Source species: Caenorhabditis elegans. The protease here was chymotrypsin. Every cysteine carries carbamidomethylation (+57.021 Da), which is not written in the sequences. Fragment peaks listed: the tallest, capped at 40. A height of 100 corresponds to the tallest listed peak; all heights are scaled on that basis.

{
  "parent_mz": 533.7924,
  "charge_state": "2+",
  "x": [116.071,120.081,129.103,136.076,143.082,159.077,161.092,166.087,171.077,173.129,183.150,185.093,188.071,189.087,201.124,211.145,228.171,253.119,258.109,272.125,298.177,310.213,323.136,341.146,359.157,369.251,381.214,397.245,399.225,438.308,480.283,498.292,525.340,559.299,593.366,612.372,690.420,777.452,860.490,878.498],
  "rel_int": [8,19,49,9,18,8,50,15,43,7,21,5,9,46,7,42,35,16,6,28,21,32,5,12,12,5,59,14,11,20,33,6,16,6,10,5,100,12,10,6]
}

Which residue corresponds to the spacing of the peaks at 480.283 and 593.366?
They sit 113.083 apart, and that matches leucine or isoleucine (L/I) (residue mass 113.084).

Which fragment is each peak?
ion	m/z
imm. F	120.081
a2	161.092
y1	166.087
b2-18	171.077
internal-PI-28	183.150
internal-SP	185.093
b2	189.087
internal-PI	211.145
internal-VK	228.171
y2	253.119
b3-18	272.125
internal-SPI	298.177
internal-PIV	310.213
b4-18	359.157
y3	381.214
internal-SPIV	397.245
b8-17^2+	399.225
internal-PIVK	438.308
y4	480.283
internal-PIVKS	525.340
y5	593.366
y6	690.420
y7	777.452
y8-18	860.490
y8	878.498

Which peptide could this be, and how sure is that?
TSTSPIVKSF
How sure: secure, 99%

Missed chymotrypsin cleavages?
There are none.